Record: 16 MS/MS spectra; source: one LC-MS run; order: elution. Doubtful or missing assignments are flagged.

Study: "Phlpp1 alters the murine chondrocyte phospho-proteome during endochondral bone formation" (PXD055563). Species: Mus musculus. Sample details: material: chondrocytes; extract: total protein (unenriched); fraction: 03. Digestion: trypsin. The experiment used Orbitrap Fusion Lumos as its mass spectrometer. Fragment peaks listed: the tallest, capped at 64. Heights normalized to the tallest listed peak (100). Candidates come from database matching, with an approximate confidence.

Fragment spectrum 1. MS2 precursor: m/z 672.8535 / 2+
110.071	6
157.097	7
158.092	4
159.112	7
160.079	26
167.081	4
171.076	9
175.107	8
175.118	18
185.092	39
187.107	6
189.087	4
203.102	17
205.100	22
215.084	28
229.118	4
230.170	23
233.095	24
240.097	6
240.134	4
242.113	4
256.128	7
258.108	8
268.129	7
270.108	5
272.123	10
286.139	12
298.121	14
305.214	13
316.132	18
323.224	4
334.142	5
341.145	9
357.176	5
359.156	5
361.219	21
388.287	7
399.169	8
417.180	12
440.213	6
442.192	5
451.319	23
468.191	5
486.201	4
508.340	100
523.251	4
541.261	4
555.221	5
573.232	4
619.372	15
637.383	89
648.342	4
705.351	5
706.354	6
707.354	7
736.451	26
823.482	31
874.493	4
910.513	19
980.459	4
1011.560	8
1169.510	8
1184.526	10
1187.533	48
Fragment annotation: y1 451.32 | y2 508.34 | y3 637.38 | y4 736.45 | y5 823.48 | y6 910.51 | y7 1011.56 | b2 233.10 | b3 334.14 | y3-H2O 619.37 | b2-H2O 215.08 | b3-H2O 316.13 | b4-H2O 417.18 | a2 205.10 | internal SV-CO 159.11 | internal TS-H2O 171.08 | internal TT-CO 175.11 | internal TT-H2O 185.09 | internal SV 187.11 | internal TS 189.09 | internal TT 203.10 | internal VE 229.12 | internal VEG-H2O 268.13 | internal VEG 286.14 | intact tag 305.21
Call: MTTTSSVEGK[+304.2071] (0.99)
Precursor neutral mass: 1343.692 Da | Order not shown by the fragments: M1-T2

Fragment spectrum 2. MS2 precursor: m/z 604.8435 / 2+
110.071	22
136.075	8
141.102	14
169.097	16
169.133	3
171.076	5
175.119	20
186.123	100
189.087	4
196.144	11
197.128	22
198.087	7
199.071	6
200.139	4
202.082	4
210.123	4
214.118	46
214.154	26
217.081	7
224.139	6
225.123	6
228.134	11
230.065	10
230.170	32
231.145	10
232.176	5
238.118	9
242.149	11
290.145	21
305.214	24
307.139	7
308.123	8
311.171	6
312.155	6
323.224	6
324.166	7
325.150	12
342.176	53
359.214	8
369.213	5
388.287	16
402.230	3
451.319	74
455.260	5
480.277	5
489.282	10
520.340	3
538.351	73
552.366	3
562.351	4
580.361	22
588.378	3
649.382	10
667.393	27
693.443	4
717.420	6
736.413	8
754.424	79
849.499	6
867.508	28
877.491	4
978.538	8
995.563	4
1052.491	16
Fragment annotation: y1 451.32 | y2 538.35 | y3 667.39 | y4 754.42 | y5 867.51 | y6 995.56 | b2 214.12 | b3 342.18 | b4 455.26 | y2-H2O 520.34 | y3-H2O 649.38 | y4-H2O 736.41 | y5-H2O 849.50 | y6-NH3 978.54 | y6-H2O^2 489.28 | b3-H2O 324.17 | b3-NH3 325.15 | a2 186.12 | internal SE-CO 189.09 | internal SE-H2O 199.07 | internal VQ-CO 200.14 | internal QL-CO 214.15 | internal SE 217.08 | internal VQ 228.13 | internal QL 242.15 | intact tag 305.21
Call: NVQLSESK[+304.2071] (0.99)
Precursor neutral mass: 1207.672 Da | Order not shown by the fragments: N1-V2

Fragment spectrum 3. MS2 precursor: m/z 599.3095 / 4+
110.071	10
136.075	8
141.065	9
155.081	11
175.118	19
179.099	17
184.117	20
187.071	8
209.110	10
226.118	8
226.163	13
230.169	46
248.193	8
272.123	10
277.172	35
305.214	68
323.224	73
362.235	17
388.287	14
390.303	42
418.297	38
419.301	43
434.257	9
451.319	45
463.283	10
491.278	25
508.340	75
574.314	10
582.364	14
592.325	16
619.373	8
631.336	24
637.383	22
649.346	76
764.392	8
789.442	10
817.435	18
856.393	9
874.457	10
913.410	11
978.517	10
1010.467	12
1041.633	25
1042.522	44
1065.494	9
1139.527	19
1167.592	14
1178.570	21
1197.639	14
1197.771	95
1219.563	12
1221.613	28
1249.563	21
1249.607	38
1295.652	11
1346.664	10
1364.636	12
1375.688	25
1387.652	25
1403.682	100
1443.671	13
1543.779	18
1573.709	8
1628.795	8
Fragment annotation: none made
Call: no peptide assigned
Precursor neutral mass: 2393.209 Da

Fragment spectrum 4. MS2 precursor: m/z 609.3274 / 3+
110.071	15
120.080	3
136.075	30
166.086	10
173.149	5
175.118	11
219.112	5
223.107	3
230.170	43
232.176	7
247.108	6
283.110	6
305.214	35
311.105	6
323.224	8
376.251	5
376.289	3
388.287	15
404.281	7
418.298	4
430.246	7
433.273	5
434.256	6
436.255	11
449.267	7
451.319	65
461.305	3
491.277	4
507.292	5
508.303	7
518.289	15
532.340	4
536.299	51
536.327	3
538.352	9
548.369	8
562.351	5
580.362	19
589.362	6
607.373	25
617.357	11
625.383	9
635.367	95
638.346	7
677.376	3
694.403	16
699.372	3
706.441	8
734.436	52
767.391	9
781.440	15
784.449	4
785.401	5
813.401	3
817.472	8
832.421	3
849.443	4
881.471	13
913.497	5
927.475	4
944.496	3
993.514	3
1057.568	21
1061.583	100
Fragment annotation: y1 451.32 | y2 580.36 | y3 694.40 | y4 781.44 | y5 944.50 | b2 449.27 | b3 536.30 | b4 635.37 | b5 734.44 | b6 881.47 | y2-H2O 562.35 | y3-NH3 677.38 | y5-NH3 927.48 | b3-H2O 518.29 | b4-H2O 617.36 | b6-CH4SO 817.47 | a3 508.30 | a4 607.37 | a5 706.44 | internal VM[+15.9949] 247.11 | internal M[+15.9949]Y-CO 283.11 | internal M[+15.9949]Y 311.11 | immonium Y 136.08 | intact tag 305.21
Call: [+304.2071]-GSSVVM[+15.9949]YSNEK[+304.2071] as its M+1 isotope (0.99)
Precursor neutral mass: 1824.960 Da (M+1 peak) | Order not shown by the fragments: G1-S2

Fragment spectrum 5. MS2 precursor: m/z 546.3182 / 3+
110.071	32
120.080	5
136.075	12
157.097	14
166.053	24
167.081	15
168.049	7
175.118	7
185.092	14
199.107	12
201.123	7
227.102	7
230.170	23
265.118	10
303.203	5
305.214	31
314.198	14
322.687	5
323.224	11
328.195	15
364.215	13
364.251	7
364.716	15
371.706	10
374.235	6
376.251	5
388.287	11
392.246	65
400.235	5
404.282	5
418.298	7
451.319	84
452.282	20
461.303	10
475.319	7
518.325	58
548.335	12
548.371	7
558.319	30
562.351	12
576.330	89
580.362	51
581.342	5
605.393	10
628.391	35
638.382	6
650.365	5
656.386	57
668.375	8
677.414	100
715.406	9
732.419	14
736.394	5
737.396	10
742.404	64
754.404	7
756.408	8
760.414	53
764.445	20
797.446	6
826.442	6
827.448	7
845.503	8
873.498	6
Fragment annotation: y1 451.32 | y2 580.36 | y3 677.41 | y4 764.45 | b1 392.25 | b3 576.33 | b5 760.41 | b6 873.50 | y2-H2O 562.35 | b3-H2O 558.32 | b5-H2O 742.40 | a1 364.25 | a2 461.30 | a3 548.34 | a5 732.42 | a6 845.50 | internal PS-CO 157.10 | internal PS-H2O 167.08 | internal PS 185.09 | internal PE-CO 199.11 | internal SI 201.12 | internal PE 227.10 | intact tag 305.21
Call: [+304.2071]-SPSPSISPEK[+304.2071] (0.99)
Precursor neutral mass: 1635.933 Da | Order not shown by the fragments: P2-S3, P4-S5

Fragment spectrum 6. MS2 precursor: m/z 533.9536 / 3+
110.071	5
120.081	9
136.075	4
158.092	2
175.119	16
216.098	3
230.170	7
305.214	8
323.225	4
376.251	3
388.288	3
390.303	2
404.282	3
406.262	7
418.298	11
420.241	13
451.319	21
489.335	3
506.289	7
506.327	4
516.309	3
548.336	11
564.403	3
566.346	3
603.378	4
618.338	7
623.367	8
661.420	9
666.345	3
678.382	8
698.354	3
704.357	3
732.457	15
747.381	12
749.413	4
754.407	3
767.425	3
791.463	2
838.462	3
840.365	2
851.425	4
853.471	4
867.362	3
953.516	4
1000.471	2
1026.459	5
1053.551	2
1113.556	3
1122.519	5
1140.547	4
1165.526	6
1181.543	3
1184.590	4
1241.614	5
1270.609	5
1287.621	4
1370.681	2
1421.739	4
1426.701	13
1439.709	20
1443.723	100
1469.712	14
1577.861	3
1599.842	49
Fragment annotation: y1 175.12 | y5 618.34 | y6 747.38 | b1 418.30 | b2 489.34 | b3 603.38 | b5 853.47 | b7 1053.55 | b8 1184.59 | y1-NH3 158.09 | y7-NH3 867.36 | y10-NH3 1165.53 | a1 390.30 | precursor 1599.84 | intact tag 305.21
Call: [+304.2071]-LANIDEAMLQR and a sodium ion in place of a proton (+21.982 Da), position not fixed by the fragments (0.90)
Precursor neutral mass: 1598.839 Da

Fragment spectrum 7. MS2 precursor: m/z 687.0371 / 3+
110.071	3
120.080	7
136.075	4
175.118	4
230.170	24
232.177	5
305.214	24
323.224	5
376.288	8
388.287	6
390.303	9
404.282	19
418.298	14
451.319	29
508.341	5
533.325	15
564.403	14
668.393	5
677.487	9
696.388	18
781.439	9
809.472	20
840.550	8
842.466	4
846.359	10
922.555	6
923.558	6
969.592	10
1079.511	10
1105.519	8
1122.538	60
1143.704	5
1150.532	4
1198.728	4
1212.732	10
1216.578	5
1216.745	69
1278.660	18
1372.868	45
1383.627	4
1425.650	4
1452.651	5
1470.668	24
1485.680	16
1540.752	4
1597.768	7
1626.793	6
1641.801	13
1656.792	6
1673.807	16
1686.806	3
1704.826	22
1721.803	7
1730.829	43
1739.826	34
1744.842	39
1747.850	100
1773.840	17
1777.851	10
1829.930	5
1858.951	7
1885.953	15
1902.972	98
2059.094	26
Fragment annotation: none made
Call: unknown
Precursor neutral mass: 2058.089 Da

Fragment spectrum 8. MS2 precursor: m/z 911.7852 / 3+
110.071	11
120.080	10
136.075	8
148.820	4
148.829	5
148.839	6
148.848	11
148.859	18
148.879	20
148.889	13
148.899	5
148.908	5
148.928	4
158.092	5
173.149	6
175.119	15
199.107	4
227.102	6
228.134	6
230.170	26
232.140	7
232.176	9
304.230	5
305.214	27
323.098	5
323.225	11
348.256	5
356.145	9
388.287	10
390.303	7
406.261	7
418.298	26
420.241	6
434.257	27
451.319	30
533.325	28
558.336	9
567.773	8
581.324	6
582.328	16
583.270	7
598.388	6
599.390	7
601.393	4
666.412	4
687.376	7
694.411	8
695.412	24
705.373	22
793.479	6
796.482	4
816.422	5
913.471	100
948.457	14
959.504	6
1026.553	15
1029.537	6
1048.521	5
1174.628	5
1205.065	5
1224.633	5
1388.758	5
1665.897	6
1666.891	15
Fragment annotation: y1 175.12 | y2 232.14 | y5 558.34 | y6 687.38 | y7 816.42 | y8 913.47 | y9 1026.55 | b1 418.30 | b2 533.33 | b4 705.37 | b7 948.46 | y1-NH3 158.09 | a1 390.30 | internal PEE 356.15 | internal PEELN 583.27 | immonium F 120.08 | intact tag 305.21
Call: [+304.2071]-LN[+0.9840]GDAGDQGAQNNFIPEELNVGR (0.99)
Precursor neutral mass: 2732.334 Da | Order not shown by the fragments: G3-D4, A5-D7, Q8-F14, L19-V21

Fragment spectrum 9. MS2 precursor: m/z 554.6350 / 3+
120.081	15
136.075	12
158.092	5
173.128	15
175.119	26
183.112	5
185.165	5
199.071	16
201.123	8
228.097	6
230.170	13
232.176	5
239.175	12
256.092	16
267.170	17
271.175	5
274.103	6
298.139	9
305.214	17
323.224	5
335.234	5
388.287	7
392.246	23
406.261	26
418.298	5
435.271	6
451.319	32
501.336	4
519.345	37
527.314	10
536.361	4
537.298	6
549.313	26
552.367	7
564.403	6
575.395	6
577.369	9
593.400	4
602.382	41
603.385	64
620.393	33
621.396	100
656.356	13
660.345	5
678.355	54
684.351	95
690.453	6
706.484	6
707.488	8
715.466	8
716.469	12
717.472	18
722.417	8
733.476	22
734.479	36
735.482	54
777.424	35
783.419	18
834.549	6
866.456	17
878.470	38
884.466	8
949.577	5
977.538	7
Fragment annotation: y1 175.12 | y3 435.27 | y4 549.31 | y5 678.36 | y6 777.42 | y7 878.47 | y8 977.54 | b1 392.25 | b3 684.35 | b4 783.42 | b5 884.47 | y1-NH3 158.09 | y2-NH3 271.18 | y5-H2O 660.35 | b2-H2O 537.30 | b5-H2O 866.46 | a2 527.31 | a3 656.36 | immonium F 120.08 | immonium Y 136.08 | intact tag 305.21
Call: [+304.2071]-SYEVTVENFLR as its M+1 isotope (0.99)
Precursor neutral mass: 1660.883 Da (M+1 peak) | Order not shown by the fragments: Y2-E3, F9-L10

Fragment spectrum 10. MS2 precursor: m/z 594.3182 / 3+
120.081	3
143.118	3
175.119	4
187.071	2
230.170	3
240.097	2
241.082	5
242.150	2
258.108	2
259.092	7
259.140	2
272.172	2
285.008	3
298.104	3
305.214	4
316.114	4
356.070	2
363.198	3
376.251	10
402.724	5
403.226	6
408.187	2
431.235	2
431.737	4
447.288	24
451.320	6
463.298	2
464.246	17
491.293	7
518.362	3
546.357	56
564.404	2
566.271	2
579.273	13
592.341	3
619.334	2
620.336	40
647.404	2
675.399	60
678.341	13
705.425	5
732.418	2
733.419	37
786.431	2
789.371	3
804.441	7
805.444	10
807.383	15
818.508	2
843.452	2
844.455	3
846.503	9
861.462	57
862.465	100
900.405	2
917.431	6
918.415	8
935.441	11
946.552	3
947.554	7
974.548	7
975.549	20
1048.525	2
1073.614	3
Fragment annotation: y1 175.12 | y3 363.20 | y4 464.25 | y5 579.27 | y6 678.34 | y7 807.38 | y8 935.44 | y9 1048.53 | b1 491.29 | b2 620.34 | b3 733.42 | b4 846.50 | y2-NH3 259.14 | y7-H2O 789.37 | y8-H2O 917.43 | y8-NH3 918.42 | a1 463.30 | a2 592.34 | a3 705.43 | a4 818.51 | intact tag 305.21
Call: [+304.2071]-WELLQQ[+0.9840]VDTSTR (0.90) or [+304.2071]-WELLQ[+0.9840]QVDTSTR (0.05)
Precursor neutral mass: 1779.933 Da | Order not shown by the fragments: S10-T11

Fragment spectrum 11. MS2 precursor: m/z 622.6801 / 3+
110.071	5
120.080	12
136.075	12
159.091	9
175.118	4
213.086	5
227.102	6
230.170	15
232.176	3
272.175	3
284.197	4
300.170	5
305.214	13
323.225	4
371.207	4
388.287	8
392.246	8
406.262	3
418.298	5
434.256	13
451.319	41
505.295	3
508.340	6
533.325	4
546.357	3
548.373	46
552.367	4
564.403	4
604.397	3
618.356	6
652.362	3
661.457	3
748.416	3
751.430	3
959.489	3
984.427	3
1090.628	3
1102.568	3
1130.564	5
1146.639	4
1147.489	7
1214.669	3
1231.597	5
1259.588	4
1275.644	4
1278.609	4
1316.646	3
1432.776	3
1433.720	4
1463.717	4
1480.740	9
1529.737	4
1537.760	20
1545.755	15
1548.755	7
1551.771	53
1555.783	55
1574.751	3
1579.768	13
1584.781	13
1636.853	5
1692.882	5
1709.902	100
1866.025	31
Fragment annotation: y1 451.32 | y7 1214.67 | y9 1432.78 | b1 434.26 | b2 505.30 | b3 652.36 | b4 751.43 | b7 1130.56 | b8 1316.65 | a1 406.26 | a7 1102.57 | precursor 1866.03 | immonium F 120.08 | immonium W 159.09 | intact tag 305.21
Call: [+304.2071]-EAFVVEEWVK[+304.2071] with a sodium ion in place of a proton (+21.982 Da); the site is not settled (0.40)
Precursor neutral mass: 1865.018 Da

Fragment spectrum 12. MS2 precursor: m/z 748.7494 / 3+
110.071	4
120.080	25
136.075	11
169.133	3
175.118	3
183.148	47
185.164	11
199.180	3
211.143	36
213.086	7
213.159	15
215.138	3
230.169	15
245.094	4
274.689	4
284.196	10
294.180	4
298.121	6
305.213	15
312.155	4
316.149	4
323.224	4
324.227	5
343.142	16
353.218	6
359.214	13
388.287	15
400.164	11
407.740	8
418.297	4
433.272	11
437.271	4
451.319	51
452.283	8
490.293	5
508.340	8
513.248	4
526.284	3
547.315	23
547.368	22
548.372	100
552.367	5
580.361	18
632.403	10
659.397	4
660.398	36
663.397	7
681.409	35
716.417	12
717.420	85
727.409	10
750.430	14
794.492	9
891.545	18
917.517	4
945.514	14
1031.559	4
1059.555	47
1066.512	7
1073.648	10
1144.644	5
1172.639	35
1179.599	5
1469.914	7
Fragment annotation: y1 451.32 | y2 580.36 | y3 681.41 | y4 794.49 | y5 891.55 | b2 213.16 | b3 284.20 | y3-H2O 663.40 | y5-H2O^2 437.27 | a2 185.16 | internal SVE 316.15 | immonium F 120.08 | immonium Y 136.08 | intact tag 305.21
Call: VLALSVETEYTFPLTEK[+304.2071] (0.90)
Precursor neutral mass: 2243.226 Da | Order not shown by the fragments: V1-L2, L4-F12

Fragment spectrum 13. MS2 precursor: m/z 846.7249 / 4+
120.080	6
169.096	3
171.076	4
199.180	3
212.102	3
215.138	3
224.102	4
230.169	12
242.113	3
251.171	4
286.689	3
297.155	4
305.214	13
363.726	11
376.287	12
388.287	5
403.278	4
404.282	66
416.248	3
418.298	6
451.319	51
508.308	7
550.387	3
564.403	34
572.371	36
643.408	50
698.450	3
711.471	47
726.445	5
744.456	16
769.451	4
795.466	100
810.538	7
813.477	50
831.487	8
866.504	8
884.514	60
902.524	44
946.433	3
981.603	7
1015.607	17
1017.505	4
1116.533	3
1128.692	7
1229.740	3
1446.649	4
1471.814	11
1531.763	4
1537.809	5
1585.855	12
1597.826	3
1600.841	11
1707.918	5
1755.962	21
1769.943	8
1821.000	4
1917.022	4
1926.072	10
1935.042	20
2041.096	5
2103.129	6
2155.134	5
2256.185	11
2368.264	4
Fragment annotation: y1 451.32 | y2 564.40 | y3 711.47 | y4 810.54 | y6 981.60 | y17 2041.10 | y18 2155.13 | y19 2256.19 | b1 404.28 | b3 572.37 | b4 643.41 | b5 744.46 | b6 831.49 | b7 902.52 | b8 1015.61 | b9 1128.69 | b10 1229.74 | b13 1537.81 | b15 1707.92 | b16 1821.00 | b17 1935.04 | b19 2103.13 | b5-H2O 726.45 | b6-H2O 813.48 | b7-H2O 884.51 | b17-H2O 1917.02 | a1 376.29 | internal PA 169.10 | internal NP 212.10 | internal IT 215.14 | internal PAQ 297.16 | immonium F 120.08 | intact tag 305.21
Call: [+304.2071]-VPAATSAIITNDGIGINPAQTAGNVFLK[+304.2071], carrying a sodium ion in place of a proton (+21.982 Da) at an undetermined site (0.90)
Precursor neutral mass: 3382.870 Da

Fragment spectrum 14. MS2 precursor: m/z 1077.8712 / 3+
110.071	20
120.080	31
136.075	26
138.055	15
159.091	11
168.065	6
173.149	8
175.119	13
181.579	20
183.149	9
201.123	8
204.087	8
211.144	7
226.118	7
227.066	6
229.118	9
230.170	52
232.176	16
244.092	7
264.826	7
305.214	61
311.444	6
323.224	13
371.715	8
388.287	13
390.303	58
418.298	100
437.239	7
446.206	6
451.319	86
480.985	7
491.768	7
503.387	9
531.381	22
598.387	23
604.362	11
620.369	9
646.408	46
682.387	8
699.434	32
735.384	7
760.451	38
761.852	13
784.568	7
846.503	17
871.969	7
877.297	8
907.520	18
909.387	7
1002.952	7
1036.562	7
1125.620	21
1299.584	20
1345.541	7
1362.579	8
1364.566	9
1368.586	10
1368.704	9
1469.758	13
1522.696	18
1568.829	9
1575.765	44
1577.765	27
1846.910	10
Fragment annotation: y1 451.32 | y2 598.39 | y3 699.43 | y4 846.50 | y9 1368.70 | y10 1469.76 | y10^2 735.38 | y11 1568.83 | y13 1846.91 | b1 418.30 | b2 531.38 | b3 646.41 | b4 760.45 | b5 907.52 | b6 1036.56 | a1 390.30 | a2 503.39 | internal VT 201.12 | internal ID 229.12 | immonium F 120.08 | immonium Y 136.08 | intact tag 305.21
Call: [+304.2071]-LIDNFEGEYDYVTNEGTVFTFK[+304.2071] with a sodium ion in place of a proton (+21.982 Da) (unlocalised) (0.90)
Precursor neutral mass: 3230.592 Da

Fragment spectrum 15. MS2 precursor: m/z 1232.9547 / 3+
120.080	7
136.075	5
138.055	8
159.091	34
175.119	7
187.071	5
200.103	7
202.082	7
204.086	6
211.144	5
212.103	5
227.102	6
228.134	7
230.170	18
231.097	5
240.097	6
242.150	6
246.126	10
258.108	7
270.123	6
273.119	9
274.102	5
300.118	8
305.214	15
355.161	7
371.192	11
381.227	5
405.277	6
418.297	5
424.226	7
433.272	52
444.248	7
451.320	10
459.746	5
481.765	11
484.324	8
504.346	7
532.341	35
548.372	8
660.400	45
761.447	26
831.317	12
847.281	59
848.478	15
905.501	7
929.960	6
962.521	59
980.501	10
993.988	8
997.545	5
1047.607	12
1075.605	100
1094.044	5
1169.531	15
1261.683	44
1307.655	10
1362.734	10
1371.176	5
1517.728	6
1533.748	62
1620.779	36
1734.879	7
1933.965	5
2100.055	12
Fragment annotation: y9 980.50 | y12 1307.66 | y14 1533.75 | y15 1620.78 | b1 433.27 | b2 532.34 | b3 660.40 | b4 761.45 | b5 848.48 | b6 905.50 | b7 962.52 | b8 1075.61 | b9 1261.68 | b10 1362.73 | y3-H2O 273.12 | y3-NH3 274.10 | a1 405.28 | a2 504.35 | a8 1047.61 | internal AQ 200.10 | internal NS 202.08 | internal PE 227.10 | internal VQ 228.13 | internal TE 231.10 | internal EQ-H2O 240.10 | internal QL 242.15 | internal EQ 258.11 | internal PEQ 355.16 | immonium W 159.09 | intact tag 305.21
Call: [+304.2071]-QVQTSGGLWTEC[+57.0215]IAQLSPEQQAAIQELLNSA with a sodium ion in place of a proton (+21.982 Da) (unlocalised) (0.40)
Precursor neutral mass: 3695.842 Da

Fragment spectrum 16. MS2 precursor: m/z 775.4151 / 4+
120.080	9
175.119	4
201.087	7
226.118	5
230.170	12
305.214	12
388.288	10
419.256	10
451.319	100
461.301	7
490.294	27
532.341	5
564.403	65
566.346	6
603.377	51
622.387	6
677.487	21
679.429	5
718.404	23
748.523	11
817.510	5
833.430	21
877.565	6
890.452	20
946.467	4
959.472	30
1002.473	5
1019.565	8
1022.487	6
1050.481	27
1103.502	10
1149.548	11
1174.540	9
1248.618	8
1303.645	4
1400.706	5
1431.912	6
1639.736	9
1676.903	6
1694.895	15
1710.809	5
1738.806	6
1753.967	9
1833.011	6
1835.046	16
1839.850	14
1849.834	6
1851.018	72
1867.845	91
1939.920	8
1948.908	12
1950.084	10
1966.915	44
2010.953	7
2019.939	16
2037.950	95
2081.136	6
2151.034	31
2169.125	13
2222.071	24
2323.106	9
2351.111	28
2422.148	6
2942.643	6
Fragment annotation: none made
Call: unknown
Precursor neutral mass: 3097.631 Da